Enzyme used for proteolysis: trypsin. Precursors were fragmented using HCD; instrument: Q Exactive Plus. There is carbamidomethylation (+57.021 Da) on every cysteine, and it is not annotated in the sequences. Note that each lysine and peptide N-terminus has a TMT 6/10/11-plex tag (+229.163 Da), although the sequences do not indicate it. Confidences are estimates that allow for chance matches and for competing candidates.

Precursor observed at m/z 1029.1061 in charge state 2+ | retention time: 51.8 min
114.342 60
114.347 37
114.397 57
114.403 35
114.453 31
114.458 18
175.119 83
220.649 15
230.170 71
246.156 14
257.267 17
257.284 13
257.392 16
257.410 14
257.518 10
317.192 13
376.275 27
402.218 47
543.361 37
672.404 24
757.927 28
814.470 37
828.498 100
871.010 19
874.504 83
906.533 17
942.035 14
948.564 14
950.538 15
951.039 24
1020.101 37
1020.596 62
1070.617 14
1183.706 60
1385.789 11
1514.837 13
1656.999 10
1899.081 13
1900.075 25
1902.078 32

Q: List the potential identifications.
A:
1. GDKDLGIVEEIIAAR (99%)

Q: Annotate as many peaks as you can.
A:
ion	m/z
y1 +R	175.119
y2 +A	246.156
y3 +A	317.192
y5 +II	543.361
y6 +E	672.404
y10	1070.617
y11 +L	1183.706
y13²⁺ +KD	828.498
b2 +GD	402.218
b4 +KD	874.504
b10	1514.837
b10²⁺	757.927
b11²⁺ +I	814.470
b12²⁺ +I	871.010
b13²⁺ +A	906.533
prec-H2O²⁺	1020.101
prec-NH3²⁺	1020.596
tag ion	230.170

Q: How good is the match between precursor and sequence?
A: The theoretical m/z is 1029.1040, which gives an error of +2.1 ppm.